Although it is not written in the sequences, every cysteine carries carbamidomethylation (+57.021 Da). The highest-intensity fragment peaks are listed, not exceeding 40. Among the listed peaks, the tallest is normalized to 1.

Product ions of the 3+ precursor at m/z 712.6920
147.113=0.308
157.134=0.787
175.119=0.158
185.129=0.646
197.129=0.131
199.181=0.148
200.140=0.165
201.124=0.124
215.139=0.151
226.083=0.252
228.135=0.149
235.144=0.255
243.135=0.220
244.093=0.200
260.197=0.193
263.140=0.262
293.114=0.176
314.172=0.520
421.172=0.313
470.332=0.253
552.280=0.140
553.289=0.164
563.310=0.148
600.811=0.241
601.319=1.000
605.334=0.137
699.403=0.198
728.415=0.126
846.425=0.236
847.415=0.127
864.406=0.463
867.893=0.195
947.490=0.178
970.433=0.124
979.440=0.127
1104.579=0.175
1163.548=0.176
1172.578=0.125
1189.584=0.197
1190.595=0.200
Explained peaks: 147.113 is y1; 157.134 is a2; 185.129 is b2; 228.135 is internal-VGA; 260.197 is y2; 314.172 is b3; 421.172 is internal-YEQ; 470.332 is y4; 699.403 is y6; 846.425 is y7; 847.415 is b7; 947.490 is y8; 1172.578 is y11-NH3; 1189.584 is y11; 1190.595 is y11+i
Suggested sequence: AIEIYEQVGANTM[+15.9949]DNPLLK at M+1
Conf.: 70%
Also possible: AIEIYEQ[+0.9840]VGANTM[+15.9949]DNPLLK (10%); AIEIYEQVGAN[+0.9840]TM[+15.9949]DNPLLK (5%)
Protein: Beta-soluble NSF attachment protein (Napb, P28663)
Protein's organism: Mus musculus

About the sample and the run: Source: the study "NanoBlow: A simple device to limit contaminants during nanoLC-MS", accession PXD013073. The sample was obtained from Mus musculus. Sample conditions: material: brain tryptic digest; dose: 100 ng peptide injected. The digest was prepared with trypsin. Instrument: Q Exactive; fragmentation: HCD.